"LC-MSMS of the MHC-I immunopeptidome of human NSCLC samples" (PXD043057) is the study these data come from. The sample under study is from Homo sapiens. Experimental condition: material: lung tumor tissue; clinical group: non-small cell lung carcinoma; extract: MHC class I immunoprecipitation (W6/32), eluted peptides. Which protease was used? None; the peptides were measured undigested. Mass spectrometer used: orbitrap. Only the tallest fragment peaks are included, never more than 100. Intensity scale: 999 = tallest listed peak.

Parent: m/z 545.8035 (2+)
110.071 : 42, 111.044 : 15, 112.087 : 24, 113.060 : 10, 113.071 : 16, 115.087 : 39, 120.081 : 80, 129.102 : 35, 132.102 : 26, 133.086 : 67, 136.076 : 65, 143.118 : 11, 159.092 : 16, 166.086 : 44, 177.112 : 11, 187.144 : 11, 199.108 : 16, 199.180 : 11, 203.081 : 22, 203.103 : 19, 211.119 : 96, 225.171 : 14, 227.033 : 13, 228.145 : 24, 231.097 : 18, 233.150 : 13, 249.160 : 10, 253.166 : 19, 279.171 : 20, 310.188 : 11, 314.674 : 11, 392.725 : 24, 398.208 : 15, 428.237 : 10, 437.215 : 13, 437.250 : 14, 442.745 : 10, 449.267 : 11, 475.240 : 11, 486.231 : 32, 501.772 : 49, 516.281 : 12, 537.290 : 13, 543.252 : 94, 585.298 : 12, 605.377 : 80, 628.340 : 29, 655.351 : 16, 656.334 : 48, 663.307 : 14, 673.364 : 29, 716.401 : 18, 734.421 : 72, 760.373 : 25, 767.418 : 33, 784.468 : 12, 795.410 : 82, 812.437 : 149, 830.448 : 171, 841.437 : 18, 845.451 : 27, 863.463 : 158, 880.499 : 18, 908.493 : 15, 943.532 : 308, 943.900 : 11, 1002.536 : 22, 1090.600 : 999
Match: AREEGIRLF, 0.99
Mods: none
Mass error: -0.6 ppm
Backbone bonds with an ion: 7 of 8
Precursor neutral mass: 1089.592 Da
Fragment matches:
| m/z | ion |
|---|---|
| 1090.600 | precursor |
| 863.463 | y7 |
| 812.437 | b7 |
| 211.119 | b2-NH3 |
| 543.252 | b5 |
| 795.410 | b7-NH3 |
| 605.377 | y5 |
| 120.081 | F immonium |
| 734.421 | y6 |
| 501.772 | y8-NH3++ |
| 656.334 | b6 |
| 166.086 | y1 |
| 486.231 | b4 |
| 628.340 | a6 |
| 845.451 | y7-H2O |
| 228.145 | b2 |
| 112.087 | R-NH3 immonium |
| 1002.536 | y8-NH3 |
| 279.171 | y2 |
| 398.208 | b7-NH3++ |
| 908.493 | b8-NH3 |
| 537.290 | precursor-NH3++ |